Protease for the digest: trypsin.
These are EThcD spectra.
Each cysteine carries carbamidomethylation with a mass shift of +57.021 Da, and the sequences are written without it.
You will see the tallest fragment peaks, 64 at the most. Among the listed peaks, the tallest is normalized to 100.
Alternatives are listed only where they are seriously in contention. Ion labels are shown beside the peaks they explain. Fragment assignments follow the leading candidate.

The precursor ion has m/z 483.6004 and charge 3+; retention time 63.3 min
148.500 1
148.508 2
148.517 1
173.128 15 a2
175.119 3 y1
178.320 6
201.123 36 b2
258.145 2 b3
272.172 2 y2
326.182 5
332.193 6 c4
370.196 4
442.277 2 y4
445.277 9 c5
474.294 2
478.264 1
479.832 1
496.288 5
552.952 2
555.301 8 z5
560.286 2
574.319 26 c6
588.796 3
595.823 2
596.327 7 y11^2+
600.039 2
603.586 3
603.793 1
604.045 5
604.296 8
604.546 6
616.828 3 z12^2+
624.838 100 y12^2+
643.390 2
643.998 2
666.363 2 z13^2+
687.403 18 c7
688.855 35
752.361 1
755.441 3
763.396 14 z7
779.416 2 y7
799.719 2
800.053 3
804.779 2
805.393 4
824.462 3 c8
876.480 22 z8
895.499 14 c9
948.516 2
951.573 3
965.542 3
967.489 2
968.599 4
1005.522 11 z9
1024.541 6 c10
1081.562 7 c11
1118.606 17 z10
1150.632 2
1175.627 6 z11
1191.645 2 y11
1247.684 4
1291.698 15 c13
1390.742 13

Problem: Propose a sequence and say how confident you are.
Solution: TVGGLELHAEGLPR
Confidence: near certain

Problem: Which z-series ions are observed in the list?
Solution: z5, z7, z8, z9, z10, z11, z12 and z13.

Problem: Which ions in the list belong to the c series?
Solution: c4, c5, c6, c7, c8, c9, c10, c11 and c13.

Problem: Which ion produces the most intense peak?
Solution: The ion at m/z 624.838 is y12^2+, corresponding to the last 12 residues (GGLELHAEGLPR), charge 2+.

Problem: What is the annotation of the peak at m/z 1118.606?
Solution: The peak at m/z 1118.606 is the ion z10, which here means the last 10 residues (LELHAEGLPR), charge 1+.